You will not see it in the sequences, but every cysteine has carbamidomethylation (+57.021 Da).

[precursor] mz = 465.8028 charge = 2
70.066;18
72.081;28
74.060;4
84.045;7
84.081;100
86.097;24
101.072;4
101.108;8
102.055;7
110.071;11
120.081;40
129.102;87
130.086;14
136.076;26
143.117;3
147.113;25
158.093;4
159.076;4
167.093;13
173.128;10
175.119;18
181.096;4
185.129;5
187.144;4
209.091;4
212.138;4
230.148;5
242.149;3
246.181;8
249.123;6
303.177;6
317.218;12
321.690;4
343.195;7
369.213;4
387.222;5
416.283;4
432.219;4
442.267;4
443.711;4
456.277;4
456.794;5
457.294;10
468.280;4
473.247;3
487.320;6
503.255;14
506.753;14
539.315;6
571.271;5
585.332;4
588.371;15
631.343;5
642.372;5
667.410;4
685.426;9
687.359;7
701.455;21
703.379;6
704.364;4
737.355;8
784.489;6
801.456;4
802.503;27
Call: KTITAVAVK
Match confidence: 99%
PTMs: none
Calculated mass: 929.5910 Da
Bond coverage: 8 of 8
Source protein: Chaperonin GroEL (groEL, A0A9R0U687)
Annotated peaks:
y1+ +K 147.113
y2+ +V 246.181
y3+ +A 317.218
y4+ +V 416.283
y5+ +A 487.320
y6+ +T 588.371
y7+ +I 701.455
y8+ +T 802.503
b2+ +KT 230.148
b7+ 685.426
b8+ +V 784.489
y1-H2O+ 129.102
y1-NH3+ 130.086
b2-H2O+ 212.138
b7-H2O+ 667.410
a1+ 101.108
parent-H2O++ 456.794
parent-NH3++ 457.294
internal AVA 242.149
internal TAVA 343.195
internal TITA 387.222
V immonium 72.081
T immonium 74.060
K-NH3 immonium 84.081
L/I immonium 86.097

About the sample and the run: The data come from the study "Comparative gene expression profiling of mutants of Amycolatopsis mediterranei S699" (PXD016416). Species: Amycolatopsis mediterranei S699. Sample conditions: material: cells. The proteins had been digested by trypsin. The spectra were recorded on Q Exactive.